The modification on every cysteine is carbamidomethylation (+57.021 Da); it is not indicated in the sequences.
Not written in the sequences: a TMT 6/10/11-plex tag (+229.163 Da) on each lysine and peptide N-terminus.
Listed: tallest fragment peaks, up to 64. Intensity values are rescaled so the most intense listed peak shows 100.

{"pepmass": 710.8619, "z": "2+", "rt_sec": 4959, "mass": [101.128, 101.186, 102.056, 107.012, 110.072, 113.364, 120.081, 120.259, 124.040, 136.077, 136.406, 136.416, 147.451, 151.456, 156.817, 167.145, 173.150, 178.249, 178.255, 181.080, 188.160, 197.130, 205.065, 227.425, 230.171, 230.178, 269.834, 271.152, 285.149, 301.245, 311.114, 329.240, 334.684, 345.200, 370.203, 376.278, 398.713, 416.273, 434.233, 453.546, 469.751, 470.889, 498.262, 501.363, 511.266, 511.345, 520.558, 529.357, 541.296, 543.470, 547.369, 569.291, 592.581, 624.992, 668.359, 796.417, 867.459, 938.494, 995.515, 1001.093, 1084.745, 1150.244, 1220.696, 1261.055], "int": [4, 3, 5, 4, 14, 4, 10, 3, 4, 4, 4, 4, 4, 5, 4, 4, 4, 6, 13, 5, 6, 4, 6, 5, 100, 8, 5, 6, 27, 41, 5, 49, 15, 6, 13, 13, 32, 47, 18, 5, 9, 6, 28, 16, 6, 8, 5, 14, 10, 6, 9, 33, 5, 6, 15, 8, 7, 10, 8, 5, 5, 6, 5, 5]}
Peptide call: DSHVAGAAGM[+15.9949]LF
Estimated probability: 0.99
Modified residues: oxidation on M10
Elemental formula: C59[13C]4H98N15[15N]O19S
Matched intensity: 41%
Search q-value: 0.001
Measured neutral mass: 1419.709 Da
Cleavage: one end was not made by the enzyme
Residues whose order the peaks leave open: S2-H3, A5-G6, M10-F12
Assignments:
ion	m/z
cleaved tag	230.171
b3	569.291
b6^2	398.713
b9^2	498.262
b7^2	434.233
b4	668.359
immonium H	110.072
a3	541.296
b8	938.494
immonium F	120.081
b8^2	469.751
b6	796.417
b9	995.515
b7	867.459
b1	345.200

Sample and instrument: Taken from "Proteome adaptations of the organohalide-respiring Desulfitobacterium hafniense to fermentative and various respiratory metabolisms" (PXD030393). Derived from Desulfitobacterium hafniense DCB-2. The sample: strain: DCB-2; material: cells; extract: OFF-Gel peptide fraction; fraction: 03. Proteolysis: trypsin. Peptides were fragmented with HCD and the spectra were recorded on Orbitrap Fusion Lumos.